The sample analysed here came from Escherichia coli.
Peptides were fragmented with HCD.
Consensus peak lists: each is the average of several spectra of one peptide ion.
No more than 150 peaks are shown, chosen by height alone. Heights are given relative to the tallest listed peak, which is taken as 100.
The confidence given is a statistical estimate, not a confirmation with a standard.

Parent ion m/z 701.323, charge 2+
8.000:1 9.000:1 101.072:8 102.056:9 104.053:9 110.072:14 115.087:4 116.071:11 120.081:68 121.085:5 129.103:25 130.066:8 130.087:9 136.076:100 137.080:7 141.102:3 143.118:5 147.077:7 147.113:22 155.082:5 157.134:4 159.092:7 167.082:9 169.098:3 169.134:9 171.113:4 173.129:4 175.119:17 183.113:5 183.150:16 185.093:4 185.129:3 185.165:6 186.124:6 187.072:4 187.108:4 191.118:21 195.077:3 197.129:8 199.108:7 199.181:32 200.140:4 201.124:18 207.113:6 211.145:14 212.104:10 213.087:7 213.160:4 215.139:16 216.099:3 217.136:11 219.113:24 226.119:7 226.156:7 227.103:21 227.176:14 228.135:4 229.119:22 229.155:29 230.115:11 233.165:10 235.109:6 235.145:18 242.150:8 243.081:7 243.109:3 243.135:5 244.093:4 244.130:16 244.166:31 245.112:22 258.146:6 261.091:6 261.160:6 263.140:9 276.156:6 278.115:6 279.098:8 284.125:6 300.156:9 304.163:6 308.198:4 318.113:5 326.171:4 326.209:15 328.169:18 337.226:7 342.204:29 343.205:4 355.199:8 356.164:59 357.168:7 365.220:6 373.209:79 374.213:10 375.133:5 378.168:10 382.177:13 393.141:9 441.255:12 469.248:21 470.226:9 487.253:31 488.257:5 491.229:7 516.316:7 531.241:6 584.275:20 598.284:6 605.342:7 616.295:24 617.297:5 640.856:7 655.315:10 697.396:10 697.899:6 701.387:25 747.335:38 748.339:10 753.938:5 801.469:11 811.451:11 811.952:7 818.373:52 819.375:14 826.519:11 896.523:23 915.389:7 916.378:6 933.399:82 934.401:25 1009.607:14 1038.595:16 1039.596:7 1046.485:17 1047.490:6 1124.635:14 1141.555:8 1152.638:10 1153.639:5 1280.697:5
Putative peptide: E(pyro)MLLDAMENPEK (99%)
Formula: C59H96N14O21S2 | Matched intensity: 40% | Protein match: Formate acetyltransferase 1 (pflB, P09373) | Taxon: Escherichia coli | Order taken from the database: E1-M2
Fragment matches: 102.06 imm(E); 104.05 imm(M); 129.10 y1-H2O; 130.09 y1-NH3; 147.11 y1; 243.08 b2; 258.15 y2-H2O; 276.16 y2; 300.16 internal-LDA; 318.11 internal-DAM; 328.17 a3; 342.20 internal-LLD; 343.21 internal-LLD iso1; 355.20 y3-H2O; 356.16 b3; 357.17 b3 iso1; 373.21 y3; 374.21 y3 iso1; 375.13 internal-MEN; 441.26 a4; 469.25 b4; 470.23 y4-NH3; 487.25 y4; 488.26 y4 iso1; 584.28 b5; 598.28 y5-H2O; 616.30 y5; 617.30 y5 iso1; 655.32 b6; 747.34 y6; 748.34 y6 iso1; 818.37 y7; 819.38 y7 iso1; 915.39 b8; 916.38 y8-NH3; 933.40 y8; 934.40 y8 iso1; 1046.49 y9; 1047.49 y9 iso1; 1141.56 y10-H2O